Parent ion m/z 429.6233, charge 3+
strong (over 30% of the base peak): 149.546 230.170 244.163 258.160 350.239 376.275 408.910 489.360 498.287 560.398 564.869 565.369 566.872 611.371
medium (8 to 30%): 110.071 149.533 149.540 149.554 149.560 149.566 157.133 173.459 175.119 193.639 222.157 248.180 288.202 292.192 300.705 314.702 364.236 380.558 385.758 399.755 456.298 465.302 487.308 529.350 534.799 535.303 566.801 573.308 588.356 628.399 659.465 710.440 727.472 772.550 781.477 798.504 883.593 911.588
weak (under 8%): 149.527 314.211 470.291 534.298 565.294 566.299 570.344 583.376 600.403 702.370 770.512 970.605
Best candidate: (+229.16)-REIVALK(+229.16)
Confidence: toss-up
Next best: (+229.16)-RELVAIK(+229.16) (toss-up)
Leucine and isoleucine cannot be told apart here.
Precursor neutral mass: 1285.848 Da
Fragment assignments, assuming the first: 193.639 -> b1++ | 230.170 -> cleaved tag | 258.160 -> b2++ | 314.702 -> b3++ | 364.236 -> b4++ | 376.275 -> y1+ | 399.755 -> b5++ | 456.298 -> b6++ | 489.360 -> y2+ | 498.287 -> b2-NH3+ | 560.398 -> y3+ | 600.403 -> a3+ | 611.371 -> b3-NH3+ | 628.399 -> b3+ | 659.465 -> y4+ | 710.440 -> b4-NH3+ | 727.472 -> b4+ | 770.512 -> a5+ | 772.550 -> y5+ | 781.477 -> b5-NH3+ | 798.504 -> b5+ | 883.593 -> a6+ | 911.588 -> b6+

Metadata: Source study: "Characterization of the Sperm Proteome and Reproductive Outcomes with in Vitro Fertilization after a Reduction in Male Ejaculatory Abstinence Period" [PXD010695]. In terms of species, the sample is from Homo sapiens. Conditions of this sample: material: sperm from semen; clinical group: normal. The protease used was trypsin. The instrument was Orbitrap Fusion, and the fragmentation method was HCD.